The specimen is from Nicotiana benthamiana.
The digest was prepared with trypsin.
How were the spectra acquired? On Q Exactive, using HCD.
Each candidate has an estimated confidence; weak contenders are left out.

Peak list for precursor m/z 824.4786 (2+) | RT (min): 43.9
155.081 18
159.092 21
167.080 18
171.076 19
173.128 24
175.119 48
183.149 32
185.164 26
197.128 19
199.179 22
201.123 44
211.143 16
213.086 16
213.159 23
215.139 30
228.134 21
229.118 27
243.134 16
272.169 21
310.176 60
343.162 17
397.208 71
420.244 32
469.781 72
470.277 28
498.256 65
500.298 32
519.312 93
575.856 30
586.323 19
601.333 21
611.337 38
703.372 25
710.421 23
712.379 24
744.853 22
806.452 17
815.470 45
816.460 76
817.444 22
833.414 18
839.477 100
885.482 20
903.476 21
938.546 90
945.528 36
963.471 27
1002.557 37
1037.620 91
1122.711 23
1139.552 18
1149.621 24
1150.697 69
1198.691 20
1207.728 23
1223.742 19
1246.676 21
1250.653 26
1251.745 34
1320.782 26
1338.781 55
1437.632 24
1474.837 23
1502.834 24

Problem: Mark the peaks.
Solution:
310.176: y2+
397.208: y3+
498.256: y4+
611.337: y5+
500.298: b4+
839.477: b7+
420.244: b7++
938.546: b8+
469.781: b8++
1037.620: b9+
519.312: b9++
1150.697: b10+
575.856: b10++
1251.745: b11+
1338.781: b12+
1474.837: y13-NH3+
1320.782: b12-H2O+
1122.711: a10+
815.470: prec-H2O++
183.149: int PL-CO
185.164: int VI-CO
197.128: int LT-H2O
201.123: int EV-CO
211.143: int PL
213.159: int VI
215.139: int LT
229.118: int EV
243.134: int LE

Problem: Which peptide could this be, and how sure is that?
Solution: RVIMPLEVVLTSYK
Match probability: 99%

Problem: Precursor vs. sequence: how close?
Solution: The theoretical value, m/z 824.4788, yields a relative error of -0.2 ppm.

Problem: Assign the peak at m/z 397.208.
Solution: The ion at m/z 397.208 is y3+, corresponding to the last 3 residues (SYK), charge 1+.

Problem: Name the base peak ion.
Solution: The peak at m/z 839.477 belongs to b7+, i.e. the first 7 residues (RVIMPLE), charge 1+.